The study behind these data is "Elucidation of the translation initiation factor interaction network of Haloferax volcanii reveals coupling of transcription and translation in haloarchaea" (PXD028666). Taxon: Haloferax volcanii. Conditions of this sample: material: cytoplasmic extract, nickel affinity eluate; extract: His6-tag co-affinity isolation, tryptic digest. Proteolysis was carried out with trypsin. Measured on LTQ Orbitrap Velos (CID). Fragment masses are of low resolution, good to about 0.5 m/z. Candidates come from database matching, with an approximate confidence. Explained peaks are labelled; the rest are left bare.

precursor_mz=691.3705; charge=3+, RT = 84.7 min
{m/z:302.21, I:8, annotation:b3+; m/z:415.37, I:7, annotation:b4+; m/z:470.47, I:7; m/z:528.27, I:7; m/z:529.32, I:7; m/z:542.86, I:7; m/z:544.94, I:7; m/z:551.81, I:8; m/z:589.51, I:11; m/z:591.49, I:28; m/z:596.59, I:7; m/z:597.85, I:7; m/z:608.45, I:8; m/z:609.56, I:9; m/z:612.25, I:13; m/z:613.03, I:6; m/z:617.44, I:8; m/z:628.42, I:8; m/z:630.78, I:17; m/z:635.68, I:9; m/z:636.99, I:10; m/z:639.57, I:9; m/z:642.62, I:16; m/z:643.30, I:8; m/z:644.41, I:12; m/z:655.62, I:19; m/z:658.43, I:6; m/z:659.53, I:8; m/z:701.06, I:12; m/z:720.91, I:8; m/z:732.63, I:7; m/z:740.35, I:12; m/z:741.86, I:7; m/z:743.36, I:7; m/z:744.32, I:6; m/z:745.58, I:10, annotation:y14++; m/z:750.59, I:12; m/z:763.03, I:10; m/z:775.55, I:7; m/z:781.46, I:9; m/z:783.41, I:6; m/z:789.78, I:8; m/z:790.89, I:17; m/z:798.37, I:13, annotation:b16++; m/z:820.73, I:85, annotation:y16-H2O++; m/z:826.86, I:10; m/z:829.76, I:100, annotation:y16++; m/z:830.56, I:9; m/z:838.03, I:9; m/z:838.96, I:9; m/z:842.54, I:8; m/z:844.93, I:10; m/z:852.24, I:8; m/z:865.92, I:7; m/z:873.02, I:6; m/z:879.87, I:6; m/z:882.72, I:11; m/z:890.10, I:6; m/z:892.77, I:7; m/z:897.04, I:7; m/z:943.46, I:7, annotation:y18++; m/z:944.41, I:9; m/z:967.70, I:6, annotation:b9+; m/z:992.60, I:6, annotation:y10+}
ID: VSDLPAERVIGSGTVLDTSR
Assignment confidence: fairly confident
Competing matches: none close
PTMs: none
Theoretical neutral mass: 2071.0909 Da
Precursor mass error: -0.6 ppm
Matched intensity: 32%
Bond coverage: 7 of 19
Neutral mass: 2071.090 Da